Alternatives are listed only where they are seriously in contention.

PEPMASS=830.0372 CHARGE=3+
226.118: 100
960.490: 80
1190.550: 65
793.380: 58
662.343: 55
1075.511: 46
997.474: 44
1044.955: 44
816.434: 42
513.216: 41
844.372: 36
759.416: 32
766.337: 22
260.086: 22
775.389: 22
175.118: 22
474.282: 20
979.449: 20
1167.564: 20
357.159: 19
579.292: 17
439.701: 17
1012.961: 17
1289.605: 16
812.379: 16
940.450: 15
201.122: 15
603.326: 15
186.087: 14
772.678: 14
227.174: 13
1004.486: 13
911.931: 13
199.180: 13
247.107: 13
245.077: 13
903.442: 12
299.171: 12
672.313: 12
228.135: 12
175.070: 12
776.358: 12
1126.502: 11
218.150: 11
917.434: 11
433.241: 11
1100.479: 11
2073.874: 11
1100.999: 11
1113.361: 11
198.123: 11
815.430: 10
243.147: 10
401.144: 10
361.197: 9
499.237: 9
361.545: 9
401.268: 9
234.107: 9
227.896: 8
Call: SSPQMAAQHNM(+15.99)VDDGSGGVEIWR (prob. 95%)
Monoisotopic mass: 2487.0907 Da
Error: -0.4 ppm
Matched intensity: 45%
Cleavages seen: 14 of 22
Neutral mass: 2487.090 Da
Order not shown by the fragments: P3-Q4, A6-Q8, H9-M11, G15-S16, G18-V19
Peak annotations: b2 at 175.070, y1 at 175.118, DGS internal at 260.086, PQM internal at 357.159, y2 at 361.197, y3 at 474.282, b5-H2O at 513.216, y4 at 603.326, y6 at 759.416, y15-CH4SO²⁺ at 812.379, y7 at 816.434, y15²⁺ at 844.372, y9 at 960.490, y18²⁺ at 979.449, y19-CH4SO²⁺ at 1012.961, y19²⁺ at 1044.955, y10 at 1075.511, y20-NH3²⁺ at 1100.479, y11 at 1190.550, y12 at 1289.605

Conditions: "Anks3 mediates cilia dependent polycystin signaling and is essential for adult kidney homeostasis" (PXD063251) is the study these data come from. Biological source: Mus musculus. Conditions of this sample: strain: Pkd1 flox/flox; Pax8rtTA; TetOCre; material: primary kidney cell culture; extract: anti-Anks3 immunoprecipitate, 75 kDa gel band. Digestion protease: trypsin. Instrument: Q Exactive Plus.